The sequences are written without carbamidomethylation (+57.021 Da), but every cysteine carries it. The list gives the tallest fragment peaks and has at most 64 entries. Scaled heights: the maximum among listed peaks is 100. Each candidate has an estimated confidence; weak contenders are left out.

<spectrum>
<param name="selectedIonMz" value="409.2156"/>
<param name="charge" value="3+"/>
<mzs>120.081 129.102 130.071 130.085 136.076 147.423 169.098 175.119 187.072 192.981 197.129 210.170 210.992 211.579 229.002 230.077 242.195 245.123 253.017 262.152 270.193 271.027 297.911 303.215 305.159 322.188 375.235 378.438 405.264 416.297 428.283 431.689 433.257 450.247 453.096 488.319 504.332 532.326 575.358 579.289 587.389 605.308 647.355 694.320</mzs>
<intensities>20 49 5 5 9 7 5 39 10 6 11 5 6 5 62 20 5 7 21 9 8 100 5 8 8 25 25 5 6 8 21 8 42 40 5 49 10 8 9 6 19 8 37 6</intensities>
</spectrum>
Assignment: RIYVDEGAFR
Match probability: 0.99
Other contenders: none found
Modified residues: none
Calculated mass: 1224.6251 Da
Matched intensity: 34%
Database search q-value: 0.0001
From protein: Zinc finger protein Xfin-like isoform X1 (LOC113508926, A0A7E5X3V1)
Position in protein: 102-111
Organism: Trichoplusia ni
Measured neutral mass: 1224.625 Da
Residues whose order the peaks leave open: R1-I2, G7-A8
Annotation: b3 = 433.257 | y4 = 450.247 | y1 = 175.119 | b5 = 647.355 | y2 = 322.188 | Imm-F = 120.081 | a4 = 504.332 | Imm-Y = 136.076 | b2 = 270.193 | y2-NH3 = 305.159 | b4 = 532.326 | y6 = 694.320 | a3 = 405.264 | y5 = 579.289

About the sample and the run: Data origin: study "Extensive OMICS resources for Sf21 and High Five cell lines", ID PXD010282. The study covers Spodoptera frugiperda and Trichoplusia ni. Sample conditions: strain: High Five; material: cells; extract: tryptic peptides, high pH reversed-phase prefractionated; method: MaxQuant Andromeda peak list, HCD FTMS. The enzyme used for digestion was trypsin. Peaks come from MaxQuant's processed lists, in which most multiply charged fragments are given as 1+.